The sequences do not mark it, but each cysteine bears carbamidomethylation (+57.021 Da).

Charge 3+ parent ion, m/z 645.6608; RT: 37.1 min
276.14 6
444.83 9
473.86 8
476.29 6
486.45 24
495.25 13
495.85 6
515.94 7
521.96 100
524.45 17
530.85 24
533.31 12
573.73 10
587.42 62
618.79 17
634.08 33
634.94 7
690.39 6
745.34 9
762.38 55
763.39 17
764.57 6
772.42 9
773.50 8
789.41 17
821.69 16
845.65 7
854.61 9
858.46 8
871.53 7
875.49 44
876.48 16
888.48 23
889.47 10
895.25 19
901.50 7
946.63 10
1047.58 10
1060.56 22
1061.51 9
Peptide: LNAEDFVVTALNDGSLEK (very high)
Monoisotopic mass: 1933.9633 Da
Explained intensity: 87%
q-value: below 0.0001
Residues the ladder does not order: L1-N2, A3-F6, N12-D13, S15-L16
Peak annotations:
276.14 6 y2
444.83 9 b8++
473.86 8 y9++
476.29 6 y4
486.45 24 b9-H2O++
495.25 13 b9++
495.85 6 none
515.94 7 none
521.96 100 b10-H2O++
524.45 17 y10++
530.85 24 b10++
533.31 12 y5
573.73 10 y11++
587.42 62 b11++
618.79 17 none
634.08 33 none
634.94 7 none
690.39 6 b6
745.34 9 y7-NH3 or y14-H2O++
762.38 55 y7
763.39 17 y7 M+1
764.57 6 none
772.42 9 b7-NH3
773.50 8 none
789.41 17 b7
821.69 16 b16-H2O++
845.65 7 y16-H2O++
854.61 9 y16++
858.46 8 y8-NH3
871.53 7 b8-NH3
875.49 44 y8
876.48 16 y8 M+1
888.48 23 b8
889.47 10 b8 M+1
895.25 19 b17++
901.50 7 none
946.63 10 y9
1047.58 10 y10
1060.56 22 b10
1061.51 9 b10 M+1

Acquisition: Species of origin: Eubacterium limosum. Experimental condition: strain: ATCC 8486; material: cells; medium: defined medium with 50 mM proline betaine; treatment: growth substrate proline betaine. The protein sample was treated with trypsin for digestion. Spectra were acquired on Orbitrap Fusion. Fragment m/z values are accurate only to about 0.5.